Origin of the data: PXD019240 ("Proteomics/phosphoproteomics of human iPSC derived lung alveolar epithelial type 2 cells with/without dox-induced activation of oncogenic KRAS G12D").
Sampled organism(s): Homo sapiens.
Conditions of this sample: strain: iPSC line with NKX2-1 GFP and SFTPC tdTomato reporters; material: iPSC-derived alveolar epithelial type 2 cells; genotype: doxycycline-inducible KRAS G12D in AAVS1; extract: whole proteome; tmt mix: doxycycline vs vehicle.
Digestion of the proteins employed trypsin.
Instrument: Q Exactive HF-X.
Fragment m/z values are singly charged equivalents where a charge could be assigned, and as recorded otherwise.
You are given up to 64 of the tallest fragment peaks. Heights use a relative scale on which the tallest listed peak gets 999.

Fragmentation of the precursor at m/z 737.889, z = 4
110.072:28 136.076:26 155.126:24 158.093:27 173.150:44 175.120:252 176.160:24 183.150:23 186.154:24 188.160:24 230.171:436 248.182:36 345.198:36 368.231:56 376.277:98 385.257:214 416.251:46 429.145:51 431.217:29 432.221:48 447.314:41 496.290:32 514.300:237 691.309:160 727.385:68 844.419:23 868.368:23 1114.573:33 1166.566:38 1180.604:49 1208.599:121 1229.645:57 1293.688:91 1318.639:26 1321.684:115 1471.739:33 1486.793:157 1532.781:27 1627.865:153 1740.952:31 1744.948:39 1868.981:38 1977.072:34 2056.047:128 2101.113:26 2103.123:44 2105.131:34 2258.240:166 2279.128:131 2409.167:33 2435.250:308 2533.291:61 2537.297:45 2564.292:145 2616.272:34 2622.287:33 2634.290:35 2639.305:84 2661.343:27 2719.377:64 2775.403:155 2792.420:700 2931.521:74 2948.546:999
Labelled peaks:
- y1-NH3+, 158.093
- y1+, 175.120
- whole tag, 230.171
- y3-NH3+, 368.231
- y3+, 385.257
- b1+, 416.251
- y4-H2O+, 496.290
- y4+, 514.300
- b3+, 691.309
- y7+, 844.419
- a5+, 1180.604
- b5+, 1208.599
- a6+, 1293.688
- b6+, 1321.684
- b8+, 1532.781
- y12+, 1627.865
- y13+, 1740.952
- b10+, 1977.072
- b11+, 2105.131
- y15+, 2258.240
- b14+, 2435.250
- y17+, 2533.291
- b15+, 2564.292
- b16+, 2661.343
- prec+, 2948.546
Peptide candidates:
* [TMT6plex]-WC[Carbamidomethyl]DC[Carbamidomethyl]K[TMT6plex]LPNSK[TMT6plex]QSQDEPLR: 0.99
PTMs: a TMT 6/10/11-plex tag on the N-terminus, carbamidomethylation on C2, carbamidomethylation on C4, a TMT 6/10/11-plex tag on K5 and a TMT 6/10/11-plex tag on K10; Chemical formula: C118[13C]12H209N32[15N]3O38S2; Monoisotopic mass: 2947.5253 Da; Bonds covered: 11 of 17; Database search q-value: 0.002; From protein: TAR DNA-binding protein 43 (TARDBP, Q13148); Residues: 172-189; Neutral mass: 2947.527 Da; Order not fixed by the main ion series: C2-D3, C4-K5, P7-N8, S9-K10, S12-D14